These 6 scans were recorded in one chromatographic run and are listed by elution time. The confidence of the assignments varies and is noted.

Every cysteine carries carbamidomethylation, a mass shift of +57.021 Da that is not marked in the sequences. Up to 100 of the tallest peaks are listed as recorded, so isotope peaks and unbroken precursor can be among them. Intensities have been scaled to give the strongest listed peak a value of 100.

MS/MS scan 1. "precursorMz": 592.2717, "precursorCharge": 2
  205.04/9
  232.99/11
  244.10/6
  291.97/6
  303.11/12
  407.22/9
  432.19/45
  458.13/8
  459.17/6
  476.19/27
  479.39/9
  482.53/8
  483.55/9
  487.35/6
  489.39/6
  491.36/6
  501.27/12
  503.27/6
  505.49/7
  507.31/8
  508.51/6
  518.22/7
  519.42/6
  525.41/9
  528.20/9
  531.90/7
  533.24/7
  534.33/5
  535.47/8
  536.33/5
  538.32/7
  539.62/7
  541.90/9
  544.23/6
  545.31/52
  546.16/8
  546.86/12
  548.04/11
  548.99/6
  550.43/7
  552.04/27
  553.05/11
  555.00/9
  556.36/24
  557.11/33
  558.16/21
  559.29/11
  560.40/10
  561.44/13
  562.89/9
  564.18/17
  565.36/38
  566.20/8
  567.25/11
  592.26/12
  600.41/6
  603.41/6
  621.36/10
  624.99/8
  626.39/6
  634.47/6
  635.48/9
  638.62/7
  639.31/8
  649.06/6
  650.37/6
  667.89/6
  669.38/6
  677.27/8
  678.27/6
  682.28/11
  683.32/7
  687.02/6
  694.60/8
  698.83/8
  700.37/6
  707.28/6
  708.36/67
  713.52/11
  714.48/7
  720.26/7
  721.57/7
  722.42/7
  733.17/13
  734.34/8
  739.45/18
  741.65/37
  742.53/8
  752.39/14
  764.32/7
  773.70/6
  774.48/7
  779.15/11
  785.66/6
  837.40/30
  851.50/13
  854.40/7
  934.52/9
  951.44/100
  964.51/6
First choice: TMNEYIEQR (almost certain, 99%)
Precursor neutral mass: 1182.529 Da
Cleavage: one end was not made by the enzyme
Order not shown by the fragments: Q8-R9
Interpreted peaks: y2 = 303.11, y3 = 432.19, y4 = 545.31, y5 = 708.36, y6 = 837.40, y7 = 951.44, y8 2+ = 541.90, b2 = 232.99, b4 = 476.19, b5 = 639.31, b6 = 752.39, b4-H2O = 458.13, a2 = 205.04, y4 isotope = 546.16

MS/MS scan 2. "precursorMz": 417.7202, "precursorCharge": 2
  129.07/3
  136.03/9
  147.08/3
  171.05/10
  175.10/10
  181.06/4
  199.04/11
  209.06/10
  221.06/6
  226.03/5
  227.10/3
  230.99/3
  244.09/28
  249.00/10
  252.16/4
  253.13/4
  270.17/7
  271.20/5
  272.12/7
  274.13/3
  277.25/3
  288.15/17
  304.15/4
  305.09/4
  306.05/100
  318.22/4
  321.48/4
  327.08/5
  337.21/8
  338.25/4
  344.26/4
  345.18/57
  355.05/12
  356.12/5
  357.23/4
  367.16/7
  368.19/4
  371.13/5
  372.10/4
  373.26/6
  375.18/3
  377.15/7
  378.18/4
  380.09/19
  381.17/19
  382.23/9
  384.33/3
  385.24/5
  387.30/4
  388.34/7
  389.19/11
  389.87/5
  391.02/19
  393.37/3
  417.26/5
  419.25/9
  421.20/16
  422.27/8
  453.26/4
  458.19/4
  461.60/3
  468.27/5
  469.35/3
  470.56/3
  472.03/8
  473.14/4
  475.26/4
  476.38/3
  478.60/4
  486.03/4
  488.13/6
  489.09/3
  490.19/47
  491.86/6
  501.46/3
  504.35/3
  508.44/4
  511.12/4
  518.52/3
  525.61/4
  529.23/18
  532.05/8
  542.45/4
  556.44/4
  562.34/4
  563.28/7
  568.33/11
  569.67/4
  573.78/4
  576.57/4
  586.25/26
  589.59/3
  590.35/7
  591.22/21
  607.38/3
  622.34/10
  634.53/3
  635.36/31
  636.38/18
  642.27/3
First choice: (fo)-GYGIATPK (highly likely, 85%)
Precursor neutral mass: 833.426 Da
Order not shown by the fragments: G1-Y2, I4-A5
Interpreted peaks: y1 = 147.08, y2 = 244.09, y3 = 345.18, y5 = 529.23, y6 = 586.25, b2 = 249.00, b3 = 306.05, b5 = 490.19, b6 = 591.22, y6-H2O = 568.33, b2-H2O = 230.99, a2 = 221.06, imm Y = 136.03

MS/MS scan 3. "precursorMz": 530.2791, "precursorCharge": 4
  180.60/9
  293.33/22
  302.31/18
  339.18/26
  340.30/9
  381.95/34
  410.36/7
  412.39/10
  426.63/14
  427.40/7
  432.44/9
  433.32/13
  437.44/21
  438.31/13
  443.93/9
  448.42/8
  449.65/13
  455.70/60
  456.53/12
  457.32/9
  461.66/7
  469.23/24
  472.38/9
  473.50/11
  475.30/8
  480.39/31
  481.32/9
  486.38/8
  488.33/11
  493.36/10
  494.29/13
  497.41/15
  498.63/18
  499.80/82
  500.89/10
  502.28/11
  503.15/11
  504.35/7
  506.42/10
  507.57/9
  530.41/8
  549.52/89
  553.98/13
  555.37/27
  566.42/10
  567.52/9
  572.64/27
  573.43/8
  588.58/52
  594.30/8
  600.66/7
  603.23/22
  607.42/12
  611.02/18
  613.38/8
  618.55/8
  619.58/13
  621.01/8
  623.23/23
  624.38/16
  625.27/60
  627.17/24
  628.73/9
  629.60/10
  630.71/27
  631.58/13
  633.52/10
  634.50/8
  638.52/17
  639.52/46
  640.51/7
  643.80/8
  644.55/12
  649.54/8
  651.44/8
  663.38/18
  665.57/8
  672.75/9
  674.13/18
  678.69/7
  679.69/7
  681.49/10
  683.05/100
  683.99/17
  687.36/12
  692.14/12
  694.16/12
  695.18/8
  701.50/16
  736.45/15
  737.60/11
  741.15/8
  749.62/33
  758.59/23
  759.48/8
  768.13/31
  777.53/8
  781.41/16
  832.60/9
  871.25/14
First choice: QVQVEGLSGNIKFDQN(deam)GKR (highly likely, 95%)
Precursor neutral mass: 2117.087 Da
Order not shown by the fragments: Q1-Q3, G6-L7, I11-D14, N16-R19
Interpreted peaks: y4 = 475.30, y5 = 603.23, y9 2+ = 553.98, y10 2+ = 611.02, y11 2+ = 639.52, y12 2+ = 683.05, y12 3+ = 455.70, y14 2+ = 768.13, y15 2+ = 832.60, y16 3+ = 588.58, b14 2+ = 758.59, b14-H2O 2+ = 749.62, a6 = 613.38

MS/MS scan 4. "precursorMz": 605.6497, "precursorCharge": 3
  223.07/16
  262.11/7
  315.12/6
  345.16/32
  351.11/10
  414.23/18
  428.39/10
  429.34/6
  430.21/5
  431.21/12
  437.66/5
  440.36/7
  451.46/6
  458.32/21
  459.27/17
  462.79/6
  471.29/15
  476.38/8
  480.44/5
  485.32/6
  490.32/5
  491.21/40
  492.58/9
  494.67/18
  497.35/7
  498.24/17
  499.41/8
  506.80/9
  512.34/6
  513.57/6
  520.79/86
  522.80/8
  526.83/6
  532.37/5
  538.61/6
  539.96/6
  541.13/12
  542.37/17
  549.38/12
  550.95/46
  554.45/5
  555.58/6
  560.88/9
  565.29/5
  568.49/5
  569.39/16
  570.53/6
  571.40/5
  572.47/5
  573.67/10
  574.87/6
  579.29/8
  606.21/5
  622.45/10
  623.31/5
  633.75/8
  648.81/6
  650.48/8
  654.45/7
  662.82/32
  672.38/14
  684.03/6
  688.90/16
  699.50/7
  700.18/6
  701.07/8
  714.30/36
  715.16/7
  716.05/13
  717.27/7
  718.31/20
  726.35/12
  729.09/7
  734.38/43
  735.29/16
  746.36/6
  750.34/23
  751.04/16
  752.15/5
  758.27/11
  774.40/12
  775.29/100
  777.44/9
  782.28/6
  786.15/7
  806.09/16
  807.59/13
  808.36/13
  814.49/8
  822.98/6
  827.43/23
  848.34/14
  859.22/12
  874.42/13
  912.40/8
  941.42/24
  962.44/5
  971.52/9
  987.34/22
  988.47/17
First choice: KWQVTAINVGNINN(deam)DK (about even, 55%); else KWQVTAINVGNIN(deam)NDK (about even, 40%)
The fragments leave the site open.
Precursor neutral mass: 1813.927 Da
Interpreted peaks (first sequence): y2 = 262.11, y4 = 491.21, y6 = 718.31, y7 = 775.29, y8 = 874.42, y8 2+ = 437.66, y9 2+ = 494.67, y10 2+ = 550.95, y14 2+ = 751.04, b2 = 315.12, b6 = 714.30, b7 = 827.43, b7 2+ = 414.23, b8 = 941.42, b8 2+ = 471.29, b9 2+ = 520.79, b10 2+ = 549.38, b12 2+ = 662.82, b14 2+ = 777.44, y7-NH3 = 758.27, b4 or y10-H2O 2+ = 542.37, b6 isotope = 715.16

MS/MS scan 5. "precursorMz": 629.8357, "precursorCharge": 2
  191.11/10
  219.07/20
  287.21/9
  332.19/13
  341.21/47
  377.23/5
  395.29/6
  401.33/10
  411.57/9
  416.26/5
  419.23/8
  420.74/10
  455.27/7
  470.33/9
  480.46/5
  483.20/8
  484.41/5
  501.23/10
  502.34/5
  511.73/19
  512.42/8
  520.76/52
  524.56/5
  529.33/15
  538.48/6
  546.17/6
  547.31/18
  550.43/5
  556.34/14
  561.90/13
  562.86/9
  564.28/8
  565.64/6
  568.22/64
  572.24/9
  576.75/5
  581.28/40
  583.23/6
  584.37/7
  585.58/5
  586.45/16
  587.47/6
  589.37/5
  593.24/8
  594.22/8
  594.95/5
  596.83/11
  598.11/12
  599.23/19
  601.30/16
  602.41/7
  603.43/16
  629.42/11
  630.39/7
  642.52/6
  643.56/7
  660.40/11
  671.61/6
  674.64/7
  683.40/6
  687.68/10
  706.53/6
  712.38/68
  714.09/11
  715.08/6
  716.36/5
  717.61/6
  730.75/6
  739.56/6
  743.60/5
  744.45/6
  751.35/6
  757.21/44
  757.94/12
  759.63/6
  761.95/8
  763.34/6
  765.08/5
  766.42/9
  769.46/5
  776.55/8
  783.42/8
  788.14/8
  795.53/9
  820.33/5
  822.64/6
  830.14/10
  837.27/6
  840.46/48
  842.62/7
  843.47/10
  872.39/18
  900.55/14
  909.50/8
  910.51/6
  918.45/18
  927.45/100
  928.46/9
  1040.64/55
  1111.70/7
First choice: FALSQLT(fo)EPPK (highly likely, 85%)
Precursor neutral mass: 1257.657 Da
Order not shown by the fragments: P9-K11
Interpreted peaks: y3 = 341.21, y4 = 470.33, y5 = 599.23, y6 = 712.38, y7 = 840.46, y7 2+ = 420.74, y8 = 927.45, y9 = 1040.64, y9 2+ = 520.76, y10 2+ = 556.34, b2 = 219.07, b3 = 332.19, b4 = 419.23, b5 = 547.31, b6 = 660.40, b8 = 918.45, y8-H2O = 909.50, b5-H2O = 529.33, a2 = 191.11, y8 isotope = 928.46

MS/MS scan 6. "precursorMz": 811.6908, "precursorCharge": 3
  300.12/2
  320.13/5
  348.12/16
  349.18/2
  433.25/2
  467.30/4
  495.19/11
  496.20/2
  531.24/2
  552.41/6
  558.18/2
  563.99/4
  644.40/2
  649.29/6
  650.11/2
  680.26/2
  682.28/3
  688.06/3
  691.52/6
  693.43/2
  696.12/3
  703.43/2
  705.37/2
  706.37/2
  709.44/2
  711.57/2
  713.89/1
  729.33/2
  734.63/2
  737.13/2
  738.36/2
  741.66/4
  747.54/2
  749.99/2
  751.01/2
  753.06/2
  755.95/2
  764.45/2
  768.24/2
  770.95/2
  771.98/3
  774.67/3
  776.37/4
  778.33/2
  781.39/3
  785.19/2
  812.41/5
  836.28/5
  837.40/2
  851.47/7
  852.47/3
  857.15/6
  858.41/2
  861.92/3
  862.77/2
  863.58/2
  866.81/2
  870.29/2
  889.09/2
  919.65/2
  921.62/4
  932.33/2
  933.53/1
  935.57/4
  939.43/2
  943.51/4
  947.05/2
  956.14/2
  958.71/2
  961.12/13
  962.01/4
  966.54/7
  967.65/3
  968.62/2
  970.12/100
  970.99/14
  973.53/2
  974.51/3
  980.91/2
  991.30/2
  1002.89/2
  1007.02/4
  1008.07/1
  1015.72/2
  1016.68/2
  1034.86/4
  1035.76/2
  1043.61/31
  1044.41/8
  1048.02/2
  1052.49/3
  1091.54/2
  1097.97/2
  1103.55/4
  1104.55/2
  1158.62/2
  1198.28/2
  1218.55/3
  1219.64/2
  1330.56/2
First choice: IN(-nh3)HFPEDTDYDHDSAEYLLR (more likely than not, 70%)
Precursor neutral mass: 2432.051 Da
Interpreted peaks: y5 = 693.43, y6 = 764.45, y7 = 851.47, y8 = 966.54, y9 = 1103.55, y10 = 1218.55, y11 2+ = 691.52, y16 2+ = 970.12, y17 2+ = 1043.61, b3 = 348.12, b4 = 495.19, b7 = 836.28, b9 = 1052.49, b16 2+ = 935.57, y16-H2O 2+ = 961.12, a3 = 320.13, b4 isotope = 496.20, b7 isotope = 837.40, y7 isotope = 852.47, y8 isotope = 967.65, y9 isotope = 1104.55, y10 isotope = 1219.64

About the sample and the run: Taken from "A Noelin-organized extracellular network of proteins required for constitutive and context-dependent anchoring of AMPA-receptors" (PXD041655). The study's record names Mus musculus and Rattus norvegicus. Recorded for this sample: method: Orbitrap Elite, nanoLC-MS/MS, CID top-10, positive; genotype: Noelin-1/2/3 triple knockout; treatment: affinity purification with anti-GluA1-4 antibody mix. Digest: trypsin. The spectra were recorded with CID fragmentation. Fragment masses are of low resolution, good to about 0.5 m/z.